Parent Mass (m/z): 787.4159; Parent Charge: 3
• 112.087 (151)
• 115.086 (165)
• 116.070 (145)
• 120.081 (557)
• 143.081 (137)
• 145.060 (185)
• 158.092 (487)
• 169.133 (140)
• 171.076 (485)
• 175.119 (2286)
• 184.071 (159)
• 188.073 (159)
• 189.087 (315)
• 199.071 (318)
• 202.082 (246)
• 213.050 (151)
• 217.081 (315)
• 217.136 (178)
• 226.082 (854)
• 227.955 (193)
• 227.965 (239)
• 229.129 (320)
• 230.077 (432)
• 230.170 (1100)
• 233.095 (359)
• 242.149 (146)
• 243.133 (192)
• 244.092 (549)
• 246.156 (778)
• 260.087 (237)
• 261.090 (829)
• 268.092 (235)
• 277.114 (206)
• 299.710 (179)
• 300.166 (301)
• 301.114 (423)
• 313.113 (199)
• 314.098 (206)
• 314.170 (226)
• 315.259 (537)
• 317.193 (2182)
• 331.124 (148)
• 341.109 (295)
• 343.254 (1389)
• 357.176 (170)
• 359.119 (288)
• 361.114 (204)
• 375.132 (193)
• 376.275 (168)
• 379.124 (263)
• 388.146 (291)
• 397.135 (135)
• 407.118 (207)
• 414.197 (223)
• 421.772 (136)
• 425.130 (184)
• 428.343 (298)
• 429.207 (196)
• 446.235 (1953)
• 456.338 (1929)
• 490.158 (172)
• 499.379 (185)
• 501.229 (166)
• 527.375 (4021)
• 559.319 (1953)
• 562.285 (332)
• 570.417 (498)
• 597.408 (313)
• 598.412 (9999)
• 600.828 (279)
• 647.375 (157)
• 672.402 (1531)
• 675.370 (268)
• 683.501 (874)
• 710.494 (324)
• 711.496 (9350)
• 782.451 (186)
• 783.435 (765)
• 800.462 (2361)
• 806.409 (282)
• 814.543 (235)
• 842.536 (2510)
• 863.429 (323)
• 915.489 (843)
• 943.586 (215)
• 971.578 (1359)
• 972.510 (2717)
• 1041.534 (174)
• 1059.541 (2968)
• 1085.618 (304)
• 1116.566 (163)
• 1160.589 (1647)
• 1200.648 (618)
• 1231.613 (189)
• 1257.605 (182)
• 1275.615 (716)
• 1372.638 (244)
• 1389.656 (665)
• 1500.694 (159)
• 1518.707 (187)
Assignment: [+229.1629]-LIAALMENDTSGDQLLEAAR
Match probability: 0.99
Mods: a TMT 6/10/11-plex tag on the N-terminus
Intensity explained: 91%
Backbone bonds with an ion: 19 of 19
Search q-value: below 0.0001
Protein: Rhea, isoform B (rhea, Q9VSL8)
Precursor neutral mass: 2359.226 Da
Residues whose order the peaks leave open: none
Ions assigned:
| m/z | ion |
|---|---|
| 112.087 | imm. R-NH3 |
| 115.086 | AA-CO internal |
| 143.081 | AA internal |
| 145.060 | SG internal |
| 158.092 | y1-NH3 |
| 171.076 | TS-H2O internal |
| 175.119 | y1 |
| 189.087 | TS internal |
| 199.071 | DT-H2O internal |
| 202.082 | ND-CO internal |
| 217.081 | DT internal |
| 226.082 | EN-H2O internal |
| 229.129 | y2-NH3 |
| 230.077 | ND internal |
| 230.170 | cleaved tag |
| 233.095 | ME-CO internal |
| 242.149 | QL internal |
| 243.133 | LE internal |
| 244.092 | EN internal |
| 246.156 | y2 |
| 260.087 | SGD internal |
| 261.090 | ME internal |
| 300.166 | y3-NH3 |
| 301.114 | GDQ internal |
| 313.113 | NDT-H2O internal |
| 314.170 | LEA internal |
| 315.259 | a1 |
| 317.193 | y3 |
| 331.124 | NDT internal |
| 341.109 | END-H2O internal |
| 343.254 | b1 |
| 357.176 | DQL internal |
| 359.119 | END internal |
| 375.132 | MEN internal |
| 388.146 | SGDQ internal |
| 414.197 | GDQL internal |
| 428.343 | a2 |
| 429.207 | y4-NH3 |
| 446.235 | y4 |
| 456.338 | b2 |
| 490.158 | MEND internal |
| 499.379 | a3 |
| 527.375 | b3 |
| 559.319 | y5 |
| 570.417 | a4 |
| 598.412 | b4 |
| 672.402 | y6 |
| 683.501 | a5 |
| 711.496 | b5 |
| 782.451 | y7-H2O |
| 783.435 | y7-NH3 |
| 800.462 | y7 |
| 814.543 | a6 |
| 842.536 | b6 |
| 915.489 | y8 |
| 943.586 | a7 |
| 971.578 | b7 |
| 972.510 | y9 |
| 1041.534 | y10-H2O |
| 1059.541 | y10 |
| 1085.618 | b8 |
| 1160.589 | y11 |
| 1200.648 | b9 |
| 1257.605 | y12-H2O |
| 1275.615 | y12 |
| 1372.638 | y13-NH3 |
| 1389.656 | y13 |
| 1500.694 | y14-H2O |
| 1518.707 | y14 |

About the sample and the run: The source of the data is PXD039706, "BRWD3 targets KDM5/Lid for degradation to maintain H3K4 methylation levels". The sample originates from Drosophila melanogaster. The sample: material: embryos; time: 18-24 h after egg laying; extract: anti-HA immunoprecipitation; mixed conditions: BRWD3-HA IP and Oregon-R control IP, 3 replicates each. Digestion protease: trypsin. Mass spectrometer: Orbitrap Fusion. Fragmentation method: HCD.